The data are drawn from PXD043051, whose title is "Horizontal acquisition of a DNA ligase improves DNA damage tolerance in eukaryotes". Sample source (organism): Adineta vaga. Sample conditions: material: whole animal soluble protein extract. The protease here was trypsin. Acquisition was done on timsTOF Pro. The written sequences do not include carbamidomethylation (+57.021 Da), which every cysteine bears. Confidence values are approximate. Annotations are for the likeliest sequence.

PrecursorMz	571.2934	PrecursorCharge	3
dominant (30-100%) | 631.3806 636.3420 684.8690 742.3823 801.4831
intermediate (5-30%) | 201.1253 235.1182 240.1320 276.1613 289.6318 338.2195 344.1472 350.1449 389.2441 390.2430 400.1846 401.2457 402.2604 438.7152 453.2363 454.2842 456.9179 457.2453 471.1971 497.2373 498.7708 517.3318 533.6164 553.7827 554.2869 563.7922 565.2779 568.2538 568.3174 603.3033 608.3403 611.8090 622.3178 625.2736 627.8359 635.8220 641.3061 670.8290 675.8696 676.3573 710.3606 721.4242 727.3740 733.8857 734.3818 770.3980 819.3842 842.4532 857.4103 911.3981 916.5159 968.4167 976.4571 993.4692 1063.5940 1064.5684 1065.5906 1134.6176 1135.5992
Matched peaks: y12^2 = 684.8690 | y11^2 = 636.3420 | y13^2 = 742.3823 | y7 = 801.4831 | y5 = 631.3806 | y7^2 = 401.2457 | y10 = 1134.6176 | internal-PH = 235.1182 | a2 = 201.1253 | b9 = 968.4167 | y12-H2O^2 = 675.8696 | y8 = 916.5159 | y4 = 517.3318 | y11-NH3^2 = 627.8359 | y12^3 = 456.9179 | y12-NH3^2 = 676.3573 | internal-DGLN = 400.1846 | internal-PHAFDG = 625.2736 | internal-PHAFD = 568.2538 | b8 = 911.3981 | y3 = 389.2441 | b5^2 = 289.6318 | b3 = 344.1472 | y9 = 1063.5940 | internal-DPH = 350.1449 | b13-NH3^2 = 710.3606 | internal-HAFD = 471.1971
What it could be:
1. DIDPHAFDGLNKLEK (high)
Modified residues: none
Molecular formula: C76H118N20O25
Mass error: +0.4 ppm
Bonds covered: 11 of 14
Order not shown by the fragments: D1-I2, L13-K15
Probable co-eluting peptide: TWRPWEHIYALNK (3+, m/z 571.97): y5 = 608.3403 | y6 = 721.4242 | b5 = 727.3740 | b7 = 993.4692